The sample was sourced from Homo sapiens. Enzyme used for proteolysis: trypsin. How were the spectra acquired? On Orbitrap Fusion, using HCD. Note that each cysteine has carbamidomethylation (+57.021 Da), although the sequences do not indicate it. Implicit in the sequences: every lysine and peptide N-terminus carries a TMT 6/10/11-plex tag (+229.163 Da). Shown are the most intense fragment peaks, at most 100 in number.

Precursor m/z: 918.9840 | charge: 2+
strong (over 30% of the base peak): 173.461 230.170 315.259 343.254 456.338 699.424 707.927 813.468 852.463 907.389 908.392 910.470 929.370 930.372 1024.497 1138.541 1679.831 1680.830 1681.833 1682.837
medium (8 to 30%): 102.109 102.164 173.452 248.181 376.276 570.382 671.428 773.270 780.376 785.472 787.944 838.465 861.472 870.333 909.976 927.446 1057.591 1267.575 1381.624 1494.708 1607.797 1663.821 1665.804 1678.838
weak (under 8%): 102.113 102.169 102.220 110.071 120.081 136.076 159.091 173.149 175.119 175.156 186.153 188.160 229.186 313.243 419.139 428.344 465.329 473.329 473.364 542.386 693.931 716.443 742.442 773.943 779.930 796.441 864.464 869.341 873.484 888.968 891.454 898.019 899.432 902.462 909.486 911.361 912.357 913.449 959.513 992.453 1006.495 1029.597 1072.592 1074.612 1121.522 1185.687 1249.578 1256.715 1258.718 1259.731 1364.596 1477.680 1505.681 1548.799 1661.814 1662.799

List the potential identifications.
LLNENPFKCED
Confidence: 99%
Other candidates: nothing close

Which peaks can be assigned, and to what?
780.38: y4, 927.45: y5, 1024.50: y6, 1138.54: y7, 1267.58: y8, 1381.62: y9, 1494.71: y10, 343.25: b1, 456.34: b2, 570.38: b3, 699.42: b4, 813.47: b5, 1057.59: b7, 707.93: b8^2+, 787.94: b9^2+, 852.46: b10^2+, 1006.50: y6-18, 1121.52: y7-17, 1249.58: y8-18, 1364.60: y9-17, 1477.68: y10-17, 796.44: b5-17, 315.26: a1, 428.34: a2, 542.39: a3, 671.43: a4, 785.47: a5, 1029.60: a7, 909.98: parent-18^2+, 910.47: parent-17^2+, 891.45: internal PFKCE, 120.08: immonium F, 230.17: whole tag

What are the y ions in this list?
y4, y5, y6, y7, y8, y9 and y10.

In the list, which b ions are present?
b1, b2, b3, b4, b5, b7, b8, b9 and b10.

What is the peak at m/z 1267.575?
m/z 1267.575 is identified as y8, representing the last 8 residues (ENPFKCED), charge 1+.

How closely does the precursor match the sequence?
The calculated m/z is 918.9819, so the error is +2.2 ppm.